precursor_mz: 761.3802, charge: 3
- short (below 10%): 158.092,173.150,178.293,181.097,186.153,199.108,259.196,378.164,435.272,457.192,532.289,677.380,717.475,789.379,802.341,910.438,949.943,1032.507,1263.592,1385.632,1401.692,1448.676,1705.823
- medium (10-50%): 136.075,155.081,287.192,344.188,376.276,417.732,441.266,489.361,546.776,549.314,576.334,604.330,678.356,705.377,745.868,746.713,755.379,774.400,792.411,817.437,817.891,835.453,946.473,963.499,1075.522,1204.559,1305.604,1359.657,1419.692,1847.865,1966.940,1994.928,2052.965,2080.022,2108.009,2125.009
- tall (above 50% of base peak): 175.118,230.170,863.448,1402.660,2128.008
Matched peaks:
mz,ion
175.12,y1
435.27,y3
549.31,y4
678.36,y5
417.73,y6++
963.50,y7
546.78,y8++
1419.69,y11
745.87,y12++
789.38,y13++
949.94,y16++
287.19,b1
441.27,b3
604.33,b4
705.38,b5
792.41,b6
863.45,b7
1448.68,b12
1847.87,b15
1994.93,b16
2108.01,b17
158.09,y1-NH3
532.29,y4-NH3
817.44,y6-NH3
946.47,y7-NH3
1075.52,y8-NH3
1204.56,y9-NH3
1305.60,y10-NH3
1402.66,y11-NH3
774.40,b6-H2O
259.20,a1
576.33,a4
677.38,a5
835.45,a7
1966.94,a16
2080.02,a17
755.38,p-H2O+++
155.08,PG internal
181.10,PT-H2O internal
199.11,PT internal
457.19,PTEE internal
136.08,Y immonium
230.17,intact tag
Likeliest peptide: (tmt)-GPGYTSAPTEEERENFLR
Estimated confidence: 0.99
Calculated monoisotopic mass: 2281.1178 Da; Error: +0.4 ppm; Intensity explained: 76%; Cleavages seen: 15 of 17; From protein: Fragile X messenger ribonucleoprotein 1 (FMR1, A0A8C0NKI1); Taxon: Canis lupus; Stretches of unproven order: P8-E10

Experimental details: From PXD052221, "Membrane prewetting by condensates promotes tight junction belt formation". Organism(s): Canis lupus familiaris. Conditions of this sample: strain: MDCK-II. The peptides result from digestion with trypsin. Data were collected on Orbitrap Fusion Lumos.